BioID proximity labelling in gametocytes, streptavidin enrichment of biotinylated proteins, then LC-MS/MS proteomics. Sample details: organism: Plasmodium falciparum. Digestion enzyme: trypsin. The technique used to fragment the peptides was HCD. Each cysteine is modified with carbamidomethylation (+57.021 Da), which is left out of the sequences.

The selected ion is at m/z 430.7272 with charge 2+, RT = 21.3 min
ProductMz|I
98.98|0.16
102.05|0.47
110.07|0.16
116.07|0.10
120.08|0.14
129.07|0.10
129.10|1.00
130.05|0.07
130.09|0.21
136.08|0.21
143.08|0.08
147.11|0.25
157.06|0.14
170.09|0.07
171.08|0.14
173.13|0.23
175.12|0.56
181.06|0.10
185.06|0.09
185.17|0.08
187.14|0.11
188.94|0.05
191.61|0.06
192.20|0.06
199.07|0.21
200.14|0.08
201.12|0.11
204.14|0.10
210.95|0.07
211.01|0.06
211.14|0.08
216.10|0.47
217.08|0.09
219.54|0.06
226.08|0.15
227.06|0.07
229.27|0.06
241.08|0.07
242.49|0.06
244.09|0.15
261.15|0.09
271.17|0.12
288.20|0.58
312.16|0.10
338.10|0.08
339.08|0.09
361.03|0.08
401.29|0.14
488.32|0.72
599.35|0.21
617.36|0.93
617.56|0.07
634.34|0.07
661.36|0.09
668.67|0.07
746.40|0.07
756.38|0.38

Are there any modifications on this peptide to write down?
No modification to report.

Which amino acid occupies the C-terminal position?
It is arginine (R).

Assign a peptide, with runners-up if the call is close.
  NEESILR	0.99

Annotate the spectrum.
617.36 -> y5, 488.32 -> y4, 288.20 -> y2, 175.12 -> y1, 102.05 -> Imm-E, 216.10 -> a2, 599.35 -> y5-H2O, 226.08 -> b2-H2O, 244.09 -> b2, 401.29 -> y3, 271.17 -> y2-NH3, 746.40 -> y6, 227.06 -> b2-NH3

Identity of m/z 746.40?
The m/z 746.40 peak is y6, meaning the last 6 residues (EESILR), charge 1+.

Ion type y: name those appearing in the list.
y1, y2, y3, y4, y5 and y6.

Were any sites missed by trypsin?
No, none.